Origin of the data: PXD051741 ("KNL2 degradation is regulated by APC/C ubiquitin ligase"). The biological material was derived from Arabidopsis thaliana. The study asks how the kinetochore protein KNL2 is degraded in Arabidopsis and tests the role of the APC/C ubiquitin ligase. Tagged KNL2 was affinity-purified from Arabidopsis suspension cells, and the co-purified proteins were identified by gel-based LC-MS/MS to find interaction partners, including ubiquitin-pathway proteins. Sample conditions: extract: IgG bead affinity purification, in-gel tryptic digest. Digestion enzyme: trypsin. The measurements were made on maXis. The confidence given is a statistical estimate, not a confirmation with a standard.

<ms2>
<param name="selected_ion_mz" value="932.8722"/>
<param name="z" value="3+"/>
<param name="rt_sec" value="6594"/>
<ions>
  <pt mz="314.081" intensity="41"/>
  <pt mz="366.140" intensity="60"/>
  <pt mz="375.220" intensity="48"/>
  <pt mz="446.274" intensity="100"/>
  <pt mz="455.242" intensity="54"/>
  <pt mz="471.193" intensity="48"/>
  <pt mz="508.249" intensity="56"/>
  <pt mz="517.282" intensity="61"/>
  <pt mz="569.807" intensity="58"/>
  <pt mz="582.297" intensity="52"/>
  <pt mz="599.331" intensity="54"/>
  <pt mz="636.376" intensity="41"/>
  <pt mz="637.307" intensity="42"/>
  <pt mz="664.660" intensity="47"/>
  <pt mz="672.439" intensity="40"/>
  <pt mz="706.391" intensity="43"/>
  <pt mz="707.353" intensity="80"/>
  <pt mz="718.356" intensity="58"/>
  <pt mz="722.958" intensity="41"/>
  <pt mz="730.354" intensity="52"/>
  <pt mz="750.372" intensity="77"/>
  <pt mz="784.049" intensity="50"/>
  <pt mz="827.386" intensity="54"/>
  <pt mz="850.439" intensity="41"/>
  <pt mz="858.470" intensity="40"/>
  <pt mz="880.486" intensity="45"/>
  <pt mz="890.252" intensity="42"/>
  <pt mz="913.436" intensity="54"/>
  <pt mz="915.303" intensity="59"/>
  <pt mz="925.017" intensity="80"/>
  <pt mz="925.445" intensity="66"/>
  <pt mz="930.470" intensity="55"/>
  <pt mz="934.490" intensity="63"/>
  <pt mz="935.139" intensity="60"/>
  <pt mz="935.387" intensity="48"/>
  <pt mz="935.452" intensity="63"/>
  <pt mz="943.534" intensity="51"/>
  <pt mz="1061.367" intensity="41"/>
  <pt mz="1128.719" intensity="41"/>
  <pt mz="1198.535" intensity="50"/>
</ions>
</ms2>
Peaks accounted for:
446.274  y4
517.282  b5
672.439  y6
850.439  b8
Candidates:
1. GLQFASFVVQFYGLLLDLLLLGLTR - 60%